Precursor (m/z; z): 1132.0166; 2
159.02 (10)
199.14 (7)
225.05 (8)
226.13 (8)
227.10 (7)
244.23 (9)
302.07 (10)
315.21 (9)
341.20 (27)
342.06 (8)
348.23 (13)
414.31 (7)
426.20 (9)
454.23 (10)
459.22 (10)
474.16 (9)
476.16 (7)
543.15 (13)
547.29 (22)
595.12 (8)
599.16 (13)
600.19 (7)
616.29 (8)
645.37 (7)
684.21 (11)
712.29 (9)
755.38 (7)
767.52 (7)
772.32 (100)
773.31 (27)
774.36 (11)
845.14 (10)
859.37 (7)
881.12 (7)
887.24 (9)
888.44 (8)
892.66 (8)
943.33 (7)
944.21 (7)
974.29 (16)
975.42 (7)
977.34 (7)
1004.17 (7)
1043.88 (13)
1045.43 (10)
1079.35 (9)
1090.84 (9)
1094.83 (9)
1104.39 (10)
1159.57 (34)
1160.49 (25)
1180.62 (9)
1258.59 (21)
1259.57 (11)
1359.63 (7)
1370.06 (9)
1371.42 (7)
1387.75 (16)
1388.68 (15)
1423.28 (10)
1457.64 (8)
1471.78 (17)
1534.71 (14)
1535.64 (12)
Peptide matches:
- WDAENLFEVNASDPQAQNSK: 99%
Modifications: none; Formula: C97H143N27O36; Matched intensity: 53%; Bonds covered: 11 of 19; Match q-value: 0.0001; From protein: Leucine--tRNA ligase, cytoplasmic (lars1.L, Q6AX83); Location: 24-43
Fragment annotation: 302.07 -> b(2)+ | 348.23 -> y(3)+ | 459.22 -> y(4)-NH3+ | 474.16 -> a(4)+ | 476.16 -> y(4)+ | 547.29 -> y(5)+ | 599.16 -> b(5)-NH3+ | 616.29 -> b(5)+ | 712.29 -> b(6)-NH3+ | 755.38 -> y(7)-NH3+ | 772.32 -> y(7)+ | 773.31 -> y(7)+ M+1 | 859.37 -> b(7)-NH3+ | 977.34 -> a(8)+ | 1045.43 -> y(10)+ | 1104.39 -> b(9)+ | 1159.57 -> y(11)+ | 1160.49 -> y(11)+ M+1 | 1258.59 -> y(12)+ | 1259.57 -> y(12)+ M+1 | 1359.63 -> b(12)-NH3+ | 1387.75 -> y(13)+ | 1388.68 -> y(13)+ M+1 | 1534.71 -> y(14)+ | 1535.64 -> y(14)+ M+1

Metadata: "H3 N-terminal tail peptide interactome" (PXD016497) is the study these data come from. Sample species: Xenopus laevis. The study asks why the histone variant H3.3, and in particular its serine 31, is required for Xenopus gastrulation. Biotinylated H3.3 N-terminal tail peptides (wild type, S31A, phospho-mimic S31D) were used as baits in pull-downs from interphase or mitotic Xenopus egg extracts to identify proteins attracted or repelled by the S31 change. Conditions of this sample: material: egg extract; extract: biotinylated H3.3 N-terminal tail peptide pull-down, streptavidin beads. Proteolysis was carried out with trypsin. Acquisition details: instrument Orbitrap Fusion, fragmentation HCD. Low-resolution MS/MS; allow 0.5 m/z on fragment masses.